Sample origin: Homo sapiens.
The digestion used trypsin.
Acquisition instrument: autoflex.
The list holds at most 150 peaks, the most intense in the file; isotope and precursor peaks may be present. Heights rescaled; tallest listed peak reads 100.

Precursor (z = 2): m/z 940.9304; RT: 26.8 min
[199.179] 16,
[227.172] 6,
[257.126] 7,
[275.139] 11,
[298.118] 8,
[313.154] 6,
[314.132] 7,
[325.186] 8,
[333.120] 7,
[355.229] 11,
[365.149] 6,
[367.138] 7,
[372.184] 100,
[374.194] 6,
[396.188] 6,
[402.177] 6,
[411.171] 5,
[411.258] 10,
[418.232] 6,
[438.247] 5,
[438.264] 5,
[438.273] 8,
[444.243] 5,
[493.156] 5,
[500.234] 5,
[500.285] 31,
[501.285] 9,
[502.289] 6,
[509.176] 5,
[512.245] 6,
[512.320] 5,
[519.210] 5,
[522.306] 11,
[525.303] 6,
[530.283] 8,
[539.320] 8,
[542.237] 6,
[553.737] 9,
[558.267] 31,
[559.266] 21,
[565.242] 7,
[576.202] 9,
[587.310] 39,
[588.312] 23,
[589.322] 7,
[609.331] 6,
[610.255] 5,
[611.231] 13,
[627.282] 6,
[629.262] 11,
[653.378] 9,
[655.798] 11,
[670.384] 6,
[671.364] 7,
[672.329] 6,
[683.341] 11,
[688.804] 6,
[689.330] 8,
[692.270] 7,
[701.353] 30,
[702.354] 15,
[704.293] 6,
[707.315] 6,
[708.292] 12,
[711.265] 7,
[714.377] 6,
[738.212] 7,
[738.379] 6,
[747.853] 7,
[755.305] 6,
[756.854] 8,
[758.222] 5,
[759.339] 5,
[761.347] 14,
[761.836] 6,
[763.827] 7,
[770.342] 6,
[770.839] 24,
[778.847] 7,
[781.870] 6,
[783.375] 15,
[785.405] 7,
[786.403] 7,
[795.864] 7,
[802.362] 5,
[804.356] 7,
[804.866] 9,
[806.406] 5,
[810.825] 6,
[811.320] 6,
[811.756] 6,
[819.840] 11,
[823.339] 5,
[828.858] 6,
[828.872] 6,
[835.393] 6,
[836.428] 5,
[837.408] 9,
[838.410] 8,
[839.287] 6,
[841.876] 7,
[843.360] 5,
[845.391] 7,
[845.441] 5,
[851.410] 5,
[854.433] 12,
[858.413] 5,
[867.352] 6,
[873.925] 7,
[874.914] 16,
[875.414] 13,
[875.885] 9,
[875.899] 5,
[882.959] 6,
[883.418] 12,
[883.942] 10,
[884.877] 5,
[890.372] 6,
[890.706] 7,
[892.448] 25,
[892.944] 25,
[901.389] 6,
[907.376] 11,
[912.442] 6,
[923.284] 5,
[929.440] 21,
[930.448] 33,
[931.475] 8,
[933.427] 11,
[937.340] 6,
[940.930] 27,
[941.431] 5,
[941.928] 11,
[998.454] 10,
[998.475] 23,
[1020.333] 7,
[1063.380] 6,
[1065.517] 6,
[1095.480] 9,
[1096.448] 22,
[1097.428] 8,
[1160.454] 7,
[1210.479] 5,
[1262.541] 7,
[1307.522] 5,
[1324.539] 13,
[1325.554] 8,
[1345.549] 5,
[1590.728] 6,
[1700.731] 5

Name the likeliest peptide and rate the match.
LLQTTNNS[Phospho]PMNSKPQQ
Confidence in the match: high, 99%
Other contenders: none in contention

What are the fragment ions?
199.179 [a2], 227.172 [b2], 275.139 [y2], 333.120 [int. MNS], 355.229 [b3], 372.184 [y3], 438.273 [b4-H2O], 444.243 [int. LQTT], 500.285 [y4], 501.285 [y4+i], 502.289 [y4+2i], 539.320 [b5-H2O], 558.267 [int. PMNSK], 559.266 [int. PMNSK+i], 587.310 [y5], 588.312 [y5+i], 671.364 [b6], 683.341 [y6-H2O], 701.353 [y6], 702.354 [y6+i], 704.293 [y12-H2O^2], 755.305 [y13-NH3^2], 763.827 [y13^2], 778.847 [y14-H3PO4^2], 785.405 [b7], 786.403 [b7+i], 835.393 [y15-H3PO4^2], 854.433 [b8-H3PO4], 875.885 [y15-NH3^2], 929.440 [y8], 940.930 [prec^2], 941.431 [prec^2+i], 941.928 [prec^2+2i], 998.475 [y9-H3PO4], 1096.448 [y9], 1210.479 [y10], 1307.522 [y11-NH3], 1324.539 [y11]

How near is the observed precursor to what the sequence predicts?
Taking 940.9322 as the calculated m/z, the error equals -2.0 ppm.

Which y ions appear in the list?
y2, y3, y4, y5, y6, y8, y9, y10, y11 and y13.